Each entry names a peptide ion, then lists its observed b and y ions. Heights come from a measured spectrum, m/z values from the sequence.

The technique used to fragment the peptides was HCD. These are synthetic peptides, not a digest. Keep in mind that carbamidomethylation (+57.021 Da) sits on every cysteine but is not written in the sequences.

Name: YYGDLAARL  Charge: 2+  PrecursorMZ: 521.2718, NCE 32
132.102: 1% (y1); 288.203: 2% (y2); 327.134: 7% (b2); 359.240: 5% (y3); 384.155: 2% (b3)
430.277: 17% (y4); 499.182: 2% (b4); 543.361: 30% (y5); 658.388: 9% (y6); 715.410: 100% (y7)
878.473: 26% (y8)

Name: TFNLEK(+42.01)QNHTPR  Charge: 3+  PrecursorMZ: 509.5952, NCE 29
175.119: 3% (y1); 249.123: 17% (b2); 272.172: 16% (y2); 363.166: 4% (b3); 373.219: 11% (y3)
461.746: 14% (y7^2); 476.250: 2% (b4); 510.278: 18% (y4); 526.268: 24% (y8^2); 582.810: 29% (y9^2)
624.321: 8% (y5); 639.831: 100% (y10^2); 713.365: 9% (y11^2); 752.380: 8% (y6); 922.485: 7% (y7)
1051.528: 7% (y8)

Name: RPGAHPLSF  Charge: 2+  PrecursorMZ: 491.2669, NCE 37
166.086: 13% (y1); 253.118: 9% (y2); 260.143: 20% (b5^2); 308.669: 10% (b6^2); 365.211: 3% (b7^2)
382.220: 9% (b4); 408.727: 2% (b8^2); 463.255: 3% (y4); 519.279: 100% (b5); 729.415: 2% (b7)

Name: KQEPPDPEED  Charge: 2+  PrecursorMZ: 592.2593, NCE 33
134.045: 16% (y1); 257.161: 13% (b2); 263.087: 15% (y2); 348.172: 5% (b6^2); 386.203: 74% (b3)
396.698: 11% (b7^2); 461.219: 8% (b8^2); 489.183: 51% (y4); 525.741: 9% (b9^2); 695.336: 100% (b6)
701.262: 6% (y6); 792.389: 10% (b7); 798.315: 73% (y7); 921.431: 47% (b8); 1050.474: 5% (b9)